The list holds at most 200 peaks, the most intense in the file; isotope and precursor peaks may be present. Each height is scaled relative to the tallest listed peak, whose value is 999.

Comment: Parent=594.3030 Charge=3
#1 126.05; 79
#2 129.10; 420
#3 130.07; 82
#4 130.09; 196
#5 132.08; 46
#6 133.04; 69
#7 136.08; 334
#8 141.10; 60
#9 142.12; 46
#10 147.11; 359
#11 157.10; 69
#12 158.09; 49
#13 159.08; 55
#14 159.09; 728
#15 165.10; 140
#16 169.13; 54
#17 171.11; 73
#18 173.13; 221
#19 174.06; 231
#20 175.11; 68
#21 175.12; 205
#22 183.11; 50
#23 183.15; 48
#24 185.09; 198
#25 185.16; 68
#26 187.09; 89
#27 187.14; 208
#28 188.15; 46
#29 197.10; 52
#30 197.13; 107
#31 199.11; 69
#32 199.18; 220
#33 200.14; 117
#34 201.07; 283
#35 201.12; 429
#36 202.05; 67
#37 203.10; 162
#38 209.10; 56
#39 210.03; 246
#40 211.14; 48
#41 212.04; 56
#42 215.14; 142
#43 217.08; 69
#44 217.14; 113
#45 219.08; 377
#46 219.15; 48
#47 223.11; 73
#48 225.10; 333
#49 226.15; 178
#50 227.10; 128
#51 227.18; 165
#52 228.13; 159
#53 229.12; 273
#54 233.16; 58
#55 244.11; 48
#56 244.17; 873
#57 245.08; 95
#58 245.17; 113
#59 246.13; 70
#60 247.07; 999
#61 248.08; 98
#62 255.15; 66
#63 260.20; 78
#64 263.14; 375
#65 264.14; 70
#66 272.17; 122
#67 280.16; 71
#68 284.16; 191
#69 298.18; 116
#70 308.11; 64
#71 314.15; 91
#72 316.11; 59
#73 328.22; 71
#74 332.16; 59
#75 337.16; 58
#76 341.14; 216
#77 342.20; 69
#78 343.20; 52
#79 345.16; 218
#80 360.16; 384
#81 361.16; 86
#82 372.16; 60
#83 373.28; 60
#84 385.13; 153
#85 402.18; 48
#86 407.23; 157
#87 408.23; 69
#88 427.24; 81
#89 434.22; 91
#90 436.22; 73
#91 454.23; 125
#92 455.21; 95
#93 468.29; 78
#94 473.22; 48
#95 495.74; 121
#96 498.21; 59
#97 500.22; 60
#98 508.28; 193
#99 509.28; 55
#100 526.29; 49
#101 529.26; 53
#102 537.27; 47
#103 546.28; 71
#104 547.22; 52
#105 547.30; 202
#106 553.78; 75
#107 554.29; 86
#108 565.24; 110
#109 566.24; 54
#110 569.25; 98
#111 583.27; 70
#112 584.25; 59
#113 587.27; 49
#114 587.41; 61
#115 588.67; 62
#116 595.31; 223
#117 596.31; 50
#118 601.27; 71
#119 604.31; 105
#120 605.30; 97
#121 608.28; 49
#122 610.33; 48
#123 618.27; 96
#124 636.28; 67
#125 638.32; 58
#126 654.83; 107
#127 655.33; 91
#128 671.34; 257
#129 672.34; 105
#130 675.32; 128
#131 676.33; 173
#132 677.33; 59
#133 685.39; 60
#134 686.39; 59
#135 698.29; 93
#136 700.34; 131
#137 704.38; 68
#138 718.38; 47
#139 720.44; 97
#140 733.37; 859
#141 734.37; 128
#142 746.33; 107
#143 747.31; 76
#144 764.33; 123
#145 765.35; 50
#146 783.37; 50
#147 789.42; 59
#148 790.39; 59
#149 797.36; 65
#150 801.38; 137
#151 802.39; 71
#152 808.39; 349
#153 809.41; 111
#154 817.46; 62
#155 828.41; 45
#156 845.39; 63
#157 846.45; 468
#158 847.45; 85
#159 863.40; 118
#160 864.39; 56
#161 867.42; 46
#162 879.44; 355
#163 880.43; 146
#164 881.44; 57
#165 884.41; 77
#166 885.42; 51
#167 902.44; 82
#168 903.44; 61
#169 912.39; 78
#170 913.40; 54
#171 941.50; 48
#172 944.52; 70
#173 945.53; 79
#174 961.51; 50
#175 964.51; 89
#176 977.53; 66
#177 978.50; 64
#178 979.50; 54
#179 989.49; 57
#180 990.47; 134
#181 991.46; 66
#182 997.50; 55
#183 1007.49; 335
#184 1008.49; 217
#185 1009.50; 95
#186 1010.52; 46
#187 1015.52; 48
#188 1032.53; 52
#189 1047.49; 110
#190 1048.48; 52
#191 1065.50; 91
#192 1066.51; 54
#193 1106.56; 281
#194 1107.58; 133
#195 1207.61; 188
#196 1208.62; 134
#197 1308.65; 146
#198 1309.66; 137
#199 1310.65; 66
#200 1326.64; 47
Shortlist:
* MDLLTTVQAHYTYPK - 99%
Formula: C81H125N19O24S | Mass error: +0.3 ppm | Explained intensity: 35% | Bond coverage: 13 of 14 | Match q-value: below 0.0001 | From protein: Stabilizer of axonemal microtubules 1 (JEQ12_009204, A0A836AFM1) | Residues the ladder does not order: M1-D2
Identified fragments:
129.10  y1-H2O+
130.09  y1-NH3+
136.08  immonium Y
147.11  y1+
219.08  a2+
226.15  y2-H2O+
244.17  y2+
245.17  y2+ iso1
246.13  y4-NH3++
247.07  b2+
248.08  b2+ iso1
328.22  int. LLT
332.16  a3+
337.16  int. QAH
342.20  int. DLL
360.16  b3+
361.16  b3+ iso1
372.16  int. AHY
402.18  int. HYT
407.23  y3+
408.23  y3+ iso1
473.22  int. AHYT
495.74  y8-NH3++
500.22  int. QAHY
508.28  y4+
553.78  y9++
565.24  int. HYTY
566.24  int. HYTY iso1
604.31  y10++
654.83  y11++
671.34  y5+
672.34  y5+ iso1
790.39  y6-H2O+
808.39  y6+
809.41  y6+ iso1
879.44  y7+
989.49  y8-H2O+
990.47  y8-NH3+
1007.49  y8+
1008.49  y8+ iso1
1009.50  y8+ iso2
1106.56  y9+
1207.61  y10+
1208.62  y10+ iso1
1308.65  y11+
1309.66  y11+ iso1

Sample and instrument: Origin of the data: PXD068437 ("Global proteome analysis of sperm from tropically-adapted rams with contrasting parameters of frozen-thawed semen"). Sample source (organism): Ovis aries. Label-free shotgun proteomics of sperm from tropically adapted hair rams classified as high or low semen freezability based on the loss of post-thaw motility. Each ram contributed two pooled sperm samples, from odd- and even-numbered collection days, each run in technical duplicate. The aim was to find proteins linked to sperm cryotolerance. The sample: strain: hair sheep. Cleavage enzyme: trypsin. The instrument used was Q Exactive Plus.